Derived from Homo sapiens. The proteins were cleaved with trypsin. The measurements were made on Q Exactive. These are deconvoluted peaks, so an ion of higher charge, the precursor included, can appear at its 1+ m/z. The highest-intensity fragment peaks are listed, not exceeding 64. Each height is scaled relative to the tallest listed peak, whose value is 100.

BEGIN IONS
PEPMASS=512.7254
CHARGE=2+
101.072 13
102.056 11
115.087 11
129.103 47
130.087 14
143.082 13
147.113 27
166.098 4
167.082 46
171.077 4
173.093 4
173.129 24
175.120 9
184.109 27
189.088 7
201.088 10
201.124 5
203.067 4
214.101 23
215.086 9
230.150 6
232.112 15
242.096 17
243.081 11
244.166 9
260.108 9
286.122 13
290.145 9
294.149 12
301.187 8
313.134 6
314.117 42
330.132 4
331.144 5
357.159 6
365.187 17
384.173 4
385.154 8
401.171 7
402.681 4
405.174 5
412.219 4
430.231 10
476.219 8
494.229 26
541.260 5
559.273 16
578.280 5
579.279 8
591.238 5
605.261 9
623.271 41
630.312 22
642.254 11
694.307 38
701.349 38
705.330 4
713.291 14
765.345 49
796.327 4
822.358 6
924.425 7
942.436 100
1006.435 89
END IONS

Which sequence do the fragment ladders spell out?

Precursor m/z 512.7254 at 2+ works out to 1023.436 Da neutral mass.

Start at 19.018 (water plus a proton) and follow the y series from the C-terminus:
y1 147.113: +128.095 = K
y2 294.149: +147.036 = M(+15.99)
y3 365.187: +71.038 = A
y4 494.229: +129.042 = E
y5 623.271: +129.042 = E
y6 694.307: +71.036 = A
y7 765.345: +71.038 = A
From the last y ion to the whole peptide (MH+): 259.10 = maybe C + R, or M + Q; order not shown

b ladder as read from the N-terminus, with a proton (1.007) as the base:
b2 260.108: +259.101 = maybe C + R, or M + Q; order not shown
b3 331.144: +71.036 = A

Partial sequence: {259.101}AAEEAM[Oxidation]K.

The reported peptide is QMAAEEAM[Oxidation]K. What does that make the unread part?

The gap of 259.101 is QM, calculated 259.099.
Whole peptide: calculated 1023.437 Da, measured 1023.436.

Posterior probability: 0.99
Identified fragments:
101.072	a1
102.056	E immonium
129.103	y1-H2O
130.087	y1-NH3
147.113	y1
230.150	y2-CH4SO
232.112	a2
242.096	b2-H2O
243.081	b2-NH3
260.108	b2
294.149	y2
301.187	y3-CH4SO
313.134	b3-H2O
314.117	b3-NH3
330.132	int. AEE
331.144	b3
365.187	y3
384.173	b4-H2O
385.154	b4-NH3
430.231	y4-CH4SO
476.219	y4-H2O
494.229	y4
559.273	y5-CH4SO
605.261	y5-H2O
623.271	y5
630.312	y6-CH4SO
642.254	b6-H2O
694.307	y6
701.349	y7-CH4SO
713.291	b7-H2O
765.345	y7